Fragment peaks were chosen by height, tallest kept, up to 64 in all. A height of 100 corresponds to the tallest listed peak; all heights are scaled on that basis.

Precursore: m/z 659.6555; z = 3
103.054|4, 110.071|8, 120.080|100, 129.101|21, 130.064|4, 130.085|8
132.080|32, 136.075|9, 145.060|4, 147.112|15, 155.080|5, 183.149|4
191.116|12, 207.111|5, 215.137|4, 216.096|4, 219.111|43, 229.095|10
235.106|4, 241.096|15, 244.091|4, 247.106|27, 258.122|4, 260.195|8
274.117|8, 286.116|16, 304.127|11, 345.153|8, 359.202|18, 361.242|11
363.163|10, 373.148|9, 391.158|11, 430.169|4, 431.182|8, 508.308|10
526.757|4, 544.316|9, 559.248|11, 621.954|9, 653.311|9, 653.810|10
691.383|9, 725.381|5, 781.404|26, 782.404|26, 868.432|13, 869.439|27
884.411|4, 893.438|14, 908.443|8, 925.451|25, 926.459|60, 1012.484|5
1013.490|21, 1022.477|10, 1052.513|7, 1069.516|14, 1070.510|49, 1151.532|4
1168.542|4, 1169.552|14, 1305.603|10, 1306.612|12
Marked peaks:
359.202	y3
544.316	y5
691.383	y6
893.438	y8
1022.477	y9
1305.603	y11
653.311	y11^2+
621.954	y16^3+
183.149	a2
559.248	internal PGFEQ
120.080	immonium F
653.810	y11^2+ 13C
1306.612	y11 13C
Candidate peptides:
#1 IPGFEQPWESDFGKPSR, probability 0.90
Modifications: none
Calculated mass: 1975.9428 Da
Mass error: +0.9 ppm
Intensity explained: 25%
Backbone bonds with an ion: 7 of 16
From protein: Phosphoribosylformylglycinamidine synthase (purL, Q9KTN2)
Protein's organism: Vibrio cholerae
Precursor neutral mass: 1975.945 Da
Order not fixed by the main ion series: P2-Q6, P7-W8, S10-D11, G13-K14, P15-R17

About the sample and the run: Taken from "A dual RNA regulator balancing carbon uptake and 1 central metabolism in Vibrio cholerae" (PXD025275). Sample source (organism): Vibrio cholerae O1 biovar El Tor str. N16961. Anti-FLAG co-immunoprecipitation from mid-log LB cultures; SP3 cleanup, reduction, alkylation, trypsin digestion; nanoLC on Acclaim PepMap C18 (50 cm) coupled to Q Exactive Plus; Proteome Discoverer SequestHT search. Recorded for this sample: material: cell lysate immunoprecipitate; genotype: wild type with empty vector control; treatment: anti-FLAG pull-down; medium: LB; time: mid-log phase. Enzyme used for proteolysis: trypsin. Fragmentation: HCD; instrument: Q Exactive Plus.